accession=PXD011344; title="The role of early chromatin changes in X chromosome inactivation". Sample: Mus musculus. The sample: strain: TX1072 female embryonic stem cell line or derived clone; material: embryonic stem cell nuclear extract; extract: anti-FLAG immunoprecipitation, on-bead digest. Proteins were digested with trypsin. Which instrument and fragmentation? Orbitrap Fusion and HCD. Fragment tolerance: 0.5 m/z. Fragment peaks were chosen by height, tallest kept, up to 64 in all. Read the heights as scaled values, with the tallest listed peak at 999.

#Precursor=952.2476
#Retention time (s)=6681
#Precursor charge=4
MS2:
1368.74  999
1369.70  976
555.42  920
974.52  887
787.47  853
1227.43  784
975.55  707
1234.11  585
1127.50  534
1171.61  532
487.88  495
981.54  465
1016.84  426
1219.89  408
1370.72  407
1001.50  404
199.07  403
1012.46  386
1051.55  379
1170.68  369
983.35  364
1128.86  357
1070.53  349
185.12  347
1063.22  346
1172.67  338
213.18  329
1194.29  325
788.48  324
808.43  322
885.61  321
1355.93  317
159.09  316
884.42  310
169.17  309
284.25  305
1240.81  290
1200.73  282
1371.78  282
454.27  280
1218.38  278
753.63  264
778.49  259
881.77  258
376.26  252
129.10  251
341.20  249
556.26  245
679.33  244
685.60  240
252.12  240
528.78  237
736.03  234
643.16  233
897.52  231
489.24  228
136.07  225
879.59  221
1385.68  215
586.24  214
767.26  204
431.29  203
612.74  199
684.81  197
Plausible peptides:
* AM[+15.9949]QAAGQIPATALLPTMTPDGLAVTPTPVPVVGSQMTR with an M+1 precursor 35%
Fragment assignments: 1368.74 y13; 1369.70 y13 13C; 974.52 y9; 787.47 b8; 1127.50 b12 or y22^2; 487.88 y9^2; 1170.68 y11; 788.48 b8 13C; 884.42 b9; 778.49 y7; 679.33 y6; 489.24 b5; 684.81 y13^2